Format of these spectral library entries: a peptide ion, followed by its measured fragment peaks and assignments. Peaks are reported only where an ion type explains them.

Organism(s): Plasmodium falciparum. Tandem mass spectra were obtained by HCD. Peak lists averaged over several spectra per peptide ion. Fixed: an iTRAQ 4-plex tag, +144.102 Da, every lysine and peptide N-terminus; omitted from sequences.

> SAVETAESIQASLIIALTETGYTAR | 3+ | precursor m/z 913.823
136.0758	30	imm Y
175.1190	36	y1
201.1237	20	SI internal
215.1392	20	LT internal
347.2043	23	y3
402.2473	27	b3
510.2672	24	y4
531.2905	35	b4
567.2889	48	y5
632.3386	28	b5
668.3367	62	y6
703.3754	37	b6
797.3796	59	y7
832.4180	74	b7
898.4273	100	y8
901.4395	81	b8-H2O
919.4503	70	b8
1011.5116	80	y9
1014.5240	71	b9-H2O
1032.5349	27	b9
1082.5488	82	y10
1160.5933	18	b10
1195.6331	67	y11
1300.6512	30	b12-H2O
1308.7174	30	y12
Chance of being right: 0.99